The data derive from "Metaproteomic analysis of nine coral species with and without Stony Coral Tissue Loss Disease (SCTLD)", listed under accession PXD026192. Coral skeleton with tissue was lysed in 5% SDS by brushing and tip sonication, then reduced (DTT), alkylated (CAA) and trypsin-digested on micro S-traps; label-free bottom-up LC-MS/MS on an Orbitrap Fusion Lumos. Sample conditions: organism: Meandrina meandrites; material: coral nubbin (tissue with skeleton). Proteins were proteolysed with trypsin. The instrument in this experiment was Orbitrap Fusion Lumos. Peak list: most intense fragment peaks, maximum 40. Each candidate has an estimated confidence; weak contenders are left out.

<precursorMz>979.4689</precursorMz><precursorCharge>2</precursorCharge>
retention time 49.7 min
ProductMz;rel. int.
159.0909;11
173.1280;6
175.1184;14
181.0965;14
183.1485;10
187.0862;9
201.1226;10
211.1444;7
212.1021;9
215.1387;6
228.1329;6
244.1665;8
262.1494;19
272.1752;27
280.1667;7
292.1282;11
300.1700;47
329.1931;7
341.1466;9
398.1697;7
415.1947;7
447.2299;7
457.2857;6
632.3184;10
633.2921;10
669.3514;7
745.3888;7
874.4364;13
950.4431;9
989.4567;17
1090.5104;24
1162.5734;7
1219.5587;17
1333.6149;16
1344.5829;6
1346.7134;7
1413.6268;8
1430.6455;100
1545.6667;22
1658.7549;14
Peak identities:
- y13, 1430.6455
- b2, 300.1700
- a2, 272.1752
- y10, 1090.5104
- y14, 1545.6667
- y2, 262.1494
- y9, 989.4567
- y11, 1219.5587
- y15, 1658.7549
- y1, 175.1184
- y8, 874.4364
- immonium W, 159.0909
- y6, 632.3184
- internal PN, 212.1021
- internal PNE, 341.1466
- y13-17, 1413.6268
- y7, 745.3888
- internal WLD, 415.1947
- y4, 447.2299
Candidate: IWLDPNETN(+0.98)EIANANSR [near certain]
PTMs: deamidation on N9
Elemental formula: C83H128N24O31
Precursor mass error: +2.8 ppm
Share of listed intensity explained: 68%
Cleavages seen: 12 of 16
Neutral mass: 1956.923 Da